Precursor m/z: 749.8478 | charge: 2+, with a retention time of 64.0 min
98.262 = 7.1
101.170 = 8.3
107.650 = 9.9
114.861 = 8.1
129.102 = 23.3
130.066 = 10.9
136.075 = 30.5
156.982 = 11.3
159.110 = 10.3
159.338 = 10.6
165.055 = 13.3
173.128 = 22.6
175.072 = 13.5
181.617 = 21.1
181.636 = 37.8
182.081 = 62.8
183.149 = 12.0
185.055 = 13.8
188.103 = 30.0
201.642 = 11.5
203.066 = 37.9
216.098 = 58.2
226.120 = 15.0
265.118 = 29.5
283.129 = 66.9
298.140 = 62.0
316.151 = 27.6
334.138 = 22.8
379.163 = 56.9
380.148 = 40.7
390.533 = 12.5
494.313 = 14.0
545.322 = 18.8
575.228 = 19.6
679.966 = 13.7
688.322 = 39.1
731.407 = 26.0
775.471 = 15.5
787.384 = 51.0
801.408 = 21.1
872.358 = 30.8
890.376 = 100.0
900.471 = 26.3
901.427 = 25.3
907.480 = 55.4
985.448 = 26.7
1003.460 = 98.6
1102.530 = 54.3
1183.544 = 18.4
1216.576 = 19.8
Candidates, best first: {"DSLSDDKEIVNTY": "99%"}
Intensity explained: 60%
Bond coverage: 7 of 12
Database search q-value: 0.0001
Precursor neutral mass: 1497.681 Da
Specificity: one end was not made by the enzyme
Peak annotations: 136.075: imm(Y), 175.072: a2, 182.081: y1, 185.055: b2-H2O, 188.103: internal-NT-CO, 203.066: b2, 216.098: internal-NT, 265.118: y2-H2O, 283.129: y2, 298.140: b3-H2O, 316.151: b3, 379.163: y3-H2O, 380.148: y3-NH3, 872.358: b8-H2O, 890.376: b8, 985.448: b9-H2O, 1003.460: b9, 1102.530: b10, 1183.544: y10, 1216.576: b11

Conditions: Taxonomy: Arabidopsis thaliana. The sample: genotype: DCS1 overexpression (YFP tag); treatment: immunoprecipitation bait DCS1 (YFP tag). The digest was prepared with trypsin. Tandem mass spectra were obtained on Orbitrap Fusion by means of HCD fragmentation.